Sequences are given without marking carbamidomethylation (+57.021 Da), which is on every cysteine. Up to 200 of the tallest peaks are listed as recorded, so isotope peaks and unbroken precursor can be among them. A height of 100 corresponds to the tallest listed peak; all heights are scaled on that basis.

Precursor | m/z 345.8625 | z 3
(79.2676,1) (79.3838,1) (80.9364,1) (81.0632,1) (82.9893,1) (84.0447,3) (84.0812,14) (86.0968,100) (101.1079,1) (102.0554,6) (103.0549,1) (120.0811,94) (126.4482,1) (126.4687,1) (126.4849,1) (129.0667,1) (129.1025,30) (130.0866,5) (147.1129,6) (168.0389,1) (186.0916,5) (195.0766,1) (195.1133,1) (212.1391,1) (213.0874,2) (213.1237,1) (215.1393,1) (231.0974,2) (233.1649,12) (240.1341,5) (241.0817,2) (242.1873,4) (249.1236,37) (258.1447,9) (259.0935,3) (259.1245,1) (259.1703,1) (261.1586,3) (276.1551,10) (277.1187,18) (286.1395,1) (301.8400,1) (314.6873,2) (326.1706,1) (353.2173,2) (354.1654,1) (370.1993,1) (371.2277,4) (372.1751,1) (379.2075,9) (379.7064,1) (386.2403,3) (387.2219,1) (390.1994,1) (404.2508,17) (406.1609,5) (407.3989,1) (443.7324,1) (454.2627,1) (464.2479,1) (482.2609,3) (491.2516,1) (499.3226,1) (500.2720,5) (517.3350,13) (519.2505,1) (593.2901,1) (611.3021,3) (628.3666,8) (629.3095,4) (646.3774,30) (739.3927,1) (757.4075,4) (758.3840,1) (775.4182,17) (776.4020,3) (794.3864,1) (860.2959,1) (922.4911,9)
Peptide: LFEEIKEK
Match confidence: 0.99
Not ruled out: nothing close
Mods: none
Theoretical neutral mass: 1034.5648 Da
Mass error: +0.8 ppm
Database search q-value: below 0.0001
Taxon: Sordaria macrospora
Precursor neutral mass: 1034.566 Da
Order taken from the database: none
Peaks accounted for: 86.0968 L/I immonium, 120.0811 F immonium, 249.1236 int FE-CO, 646.3774 y5, 129.1025 y1-H2O, 277.1187 int FE, 775.4182 y6, 404.2508 y3, 84.0812 K-NH3 immonium, 517.3350 y4, 233.1649 a2, 276.1551 y2, 379.2075 y6-H2O^2, 922.4911 y7, 258.1447 y2-H2O, 628.3666 y5-H2O, 102.0554 E immonium, 147.1129 y1, 130.0866 y1-NH3, 500.2720 int EEIK, 406.1609 int FEE, 757.4075 y6-H2O, 242.1873 int IK, 371.2277 int EIK, 259.0935 int EE, 386.2403 y3-H2O, 261.1586 b2, 84.0447 E-H2O immonium, 314.6873 y5-H2O^2, 241.0817 int EE-H2O, 231.0974 int EE-CO, 353.2173 int EIK-H2O, 387.2219 y3-NH3, 372.1751 int EEI, 259.1703 y4^2, 379.7064 y6-H2O^2 13C, 499.3226 y4-H2O, 491.2516 a4, 354.1654 int EEI-H2O, 519.2505 b4, 390.1994 b3, 101.1079 K immonium

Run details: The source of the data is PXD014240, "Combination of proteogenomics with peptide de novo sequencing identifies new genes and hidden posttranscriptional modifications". The sample analysed here came from Sordaria macrospora. Cleavage enzyme: trypsin.